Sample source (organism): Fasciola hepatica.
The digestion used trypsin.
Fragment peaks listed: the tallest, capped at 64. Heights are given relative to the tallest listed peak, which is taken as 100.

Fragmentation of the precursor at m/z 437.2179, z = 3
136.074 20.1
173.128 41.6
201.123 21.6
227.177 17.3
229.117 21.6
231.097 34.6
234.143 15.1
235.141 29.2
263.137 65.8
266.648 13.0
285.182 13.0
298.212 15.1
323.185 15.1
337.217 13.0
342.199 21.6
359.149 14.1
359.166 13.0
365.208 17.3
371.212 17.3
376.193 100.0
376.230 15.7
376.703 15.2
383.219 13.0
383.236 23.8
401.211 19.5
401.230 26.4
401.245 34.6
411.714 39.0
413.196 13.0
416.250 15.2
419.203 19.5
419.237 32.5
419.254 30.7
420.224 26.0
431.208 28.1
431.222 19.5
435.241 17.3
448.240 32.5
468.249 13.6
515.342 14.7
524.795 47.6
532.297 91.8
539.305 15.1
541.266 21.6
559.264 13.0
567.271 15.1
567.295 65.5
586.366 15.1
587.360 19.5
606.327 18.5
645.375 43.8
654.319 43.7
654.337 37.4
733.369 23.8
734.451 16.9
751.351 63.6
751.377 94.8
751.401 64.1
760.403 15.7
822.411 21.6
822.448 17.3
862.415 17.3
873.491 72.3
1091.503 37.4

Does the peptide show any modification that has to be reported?
Nope.

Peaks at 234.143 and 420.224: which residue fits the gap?
Gap 186.081: tryptophan (W), residue mass 186.079.

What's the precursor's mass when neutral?
M = (m/z − 1.00728) × 3 = 1308.632 Da.

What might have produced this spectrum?
TVTEQPSFWSK
Reliability: 0.99
Other possibilities: none

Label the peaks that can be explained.
173.128 a2+, 201.123 b2+, 234.143 y2+, 376.193 y6++, 413.196 b4-H2O+, 420.224 y3+, 431.208 b4+, 431.222 precursor-H2O+++, 541.266 b5-H2O+, 559.264 b5+, 567.295 y4+, 654.319 y5+, 733.369 y6-H2O+, 751.377 y6+, 862.415 y7-NH3+, 1091.503 y9-H2O+

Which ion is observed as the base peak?
At m/z 376.193 the ion is y6++, which denotes the last 6 residues (PSFWSK), charge 2+.

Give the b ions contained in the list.
b2, b4 and b5.

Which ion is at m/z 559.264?
m/z 559.264 is b5+: the first 5 residues (TVTEQ), charge 1+.